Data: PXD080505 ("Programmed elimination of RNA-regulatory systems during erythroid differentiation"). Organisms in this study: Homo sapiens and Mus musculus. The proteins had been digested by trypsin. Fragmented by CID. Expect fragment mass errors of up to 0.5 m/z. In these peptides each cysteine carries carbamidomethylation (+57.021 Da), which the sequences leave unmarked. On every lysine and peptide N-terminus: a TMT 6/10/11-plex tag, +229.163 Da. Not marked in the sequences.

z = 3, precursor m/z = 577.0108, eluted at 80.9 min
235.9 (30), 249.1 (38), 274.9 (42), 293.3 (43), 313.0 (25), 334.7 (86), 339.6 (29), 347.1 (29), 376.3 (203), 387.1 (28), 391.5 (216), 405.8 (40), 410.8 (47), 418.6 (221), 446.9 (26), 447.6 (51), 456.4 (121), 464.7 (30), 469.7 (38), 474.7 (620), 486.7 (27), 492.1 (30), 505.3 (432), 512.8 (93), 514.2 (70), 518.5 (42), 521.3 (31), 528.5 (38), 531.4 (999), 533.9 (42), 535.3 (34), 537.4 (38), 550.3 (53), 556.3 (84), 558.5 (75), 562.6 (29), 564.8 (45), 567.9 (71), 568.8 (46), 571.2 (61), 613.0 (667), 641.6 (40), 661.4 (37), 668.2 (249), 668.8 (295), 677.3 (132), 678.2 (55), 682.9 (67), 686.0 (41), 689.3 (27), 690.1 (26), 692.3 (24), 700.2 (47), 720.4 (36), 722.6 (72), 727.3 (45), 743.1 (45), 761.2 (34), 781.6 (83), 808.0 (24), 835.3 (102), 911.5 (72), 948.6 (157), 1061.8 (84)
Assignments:
y1 +K	376.3
y2 +E	505.3
y3(2+) +Y	334.7
y4 +L	781.6
y4(2+)	391.5
b5	835.3
b5(2+)	418.6
b6 +I	948.6
b6(2+)	474.7
b7 +L	1061.8
b7(2+)	531.4
b8(2+) +Y	613.0
b9(2+) +E	677.3
Peptide matches:
#1 YSELIILYEK - 99%
Mods: only the fixed ones | Chemical formula: C77[13C]8H135N13[15N]2O22 | Monoisotopic mass: 1728.0115 Da | Explained intensity: 59% | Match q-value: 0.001 | Observed mass: 1728.011 Da | Residues whose order the peaks leave open: Y1-I5